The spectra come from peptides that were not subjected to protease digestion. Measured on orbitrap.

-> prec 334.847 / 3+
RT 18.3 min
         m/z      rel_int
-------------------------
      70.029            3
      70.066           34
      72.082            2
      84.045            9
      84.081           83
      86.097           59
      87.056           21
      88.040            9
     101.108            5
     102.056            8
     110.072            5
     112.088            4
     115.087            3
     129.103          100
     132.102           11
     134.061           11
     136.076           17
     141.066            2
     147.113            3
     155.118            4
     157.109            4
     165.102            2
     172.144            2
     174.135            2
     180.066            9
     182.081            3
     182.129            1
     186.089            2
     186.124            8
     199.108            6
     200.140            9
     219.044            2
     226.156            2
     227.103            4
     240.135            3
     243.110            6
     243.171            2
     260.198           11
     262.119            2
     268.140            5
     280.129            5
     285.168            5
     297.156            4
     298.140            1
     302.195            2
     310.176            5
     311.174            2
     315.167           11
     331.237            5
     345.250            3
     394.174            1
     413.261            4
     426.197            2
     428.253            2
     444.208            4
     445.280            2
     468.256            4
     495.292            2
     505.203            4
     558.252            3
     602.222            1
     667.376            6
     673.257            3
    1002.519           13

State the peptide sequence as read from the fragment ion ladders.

Precursor: m/z 334.847; charge: 3+; neutral mass: 1001.519 Da.

y ions, from the C-terminus, starting at water plus a proton (19.018):
y1 132.102: +113.084 = L/I
y2 260.198: +128.096 = K
y3 331.237: +71.039 = A
y4 445.280: +114.043 = N
Delta mass, final y ion to intact peptide (MH+): 557.25 = an open gap

Start at 1.007 (a proton) and follow the b series from the N-terminus:
b2 200.140: +199.133 = a gap that could be A + K
b3 315.167: +115.027 = D
b4 444.208: +129.041 = E
b5 558.252: +114.044 = N

Result: (199.133 Da)DENNAKL, incomplete where a mass is shown. L is written for L/I.

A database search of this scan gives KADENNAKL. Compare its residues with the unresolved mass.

- KA: calculated 199.132, observed 199.133
The whole peptide comes to 1001.514 Da, against 1001.519 measured.

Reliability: 99%
Assigned peaks:
| m/z | ion |
|---|---|
| 132.102 | y1 |
| 260.198 | y2 |
| 331.237 | y3 |
| 445.280 | y4 |
| 200.140 | b2 |
| 315.167 | b3 |
| 444.208 | b4 |
| 558.252 | b5 |
| 243.171 | y2-NH3 |
| 428.253 | y4-NH3 |
| 182.129 | b2-H2O |
| 297.156 | b3-H2O |
| 298.140 | b3-NH3 |
| 426.197 | b4-H2O |
| 101.108 | a1 |
| 172.144 | a2 |
| 1002.519 | precursor |
| 84.045 | imm(E-H2O) |
| 84.081 | imm(K-NH3) |
| 86.097 | imm(L/I) |
| 87.056 | imm(N) |
| 88.040 | imm(D) |
| 102.056 | imm(E) |